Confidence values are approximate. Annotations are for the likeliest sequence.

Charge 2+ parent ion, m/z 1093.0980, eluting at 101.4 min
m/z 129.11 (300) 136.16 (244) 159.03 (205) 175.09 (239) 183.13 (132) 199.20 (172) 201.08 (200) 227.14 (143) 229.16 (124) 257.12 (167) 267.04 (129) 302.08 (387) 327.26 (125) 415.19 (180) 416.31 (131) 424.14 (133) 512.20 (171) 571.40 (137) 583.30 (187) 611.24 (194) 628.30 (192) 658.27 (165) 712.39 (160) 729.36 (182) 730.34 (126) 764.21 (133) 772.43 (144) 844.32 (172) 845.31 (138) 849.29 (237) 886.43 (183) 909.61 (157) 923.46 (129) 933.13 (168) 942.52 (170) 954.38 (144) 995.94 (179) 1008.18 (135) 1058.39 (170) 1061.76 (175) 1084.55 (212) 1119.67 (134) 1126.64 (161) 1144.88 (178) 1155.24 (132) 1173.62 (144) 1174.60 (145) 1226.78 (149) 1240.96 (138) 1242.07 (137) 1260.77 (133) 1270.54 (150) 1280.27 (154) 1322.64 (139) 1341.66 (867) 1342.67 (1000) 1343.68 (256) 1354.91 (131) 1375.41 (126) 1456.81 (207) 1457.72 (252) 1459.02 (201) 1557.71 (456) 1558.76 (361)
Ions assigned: 175.09 is y1 | 658.27 is y5 | 1173.62 is y10 | 1456.81 is y13 | 1557.71 is y14 | 942.52 is y17^2 | 1008.18 is y18^2 | 302.08 is b3 | 415.19 is b4 | 628.30 is b6 | 729.36 is b7 | 844.32 is b8 | 512.20 is b5-NH3 | 611.24 is b6-NH3 | 712.39 is b7-NH3 | 923.46 is b9-H2O | 1341.66 is y12 or b13 | 1558.76 is y14 13C
Peptide: GLMLNVTDPASIESVLEKIR, 99%
PTMs: none
Chemical formula: C95H165N25O31S
Monoisotopic mass: 2184.1824 Da
Precursor error: -0.4 ppm
Explained intensity: 35%
Neutral mass: 2184.181 Da

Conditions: Digestion: trypsin. Fragmentation: HCD; instrument: Orbitrap Fusion. Low-resolution MS/MS; allow 0.5 m/z on fragment masses.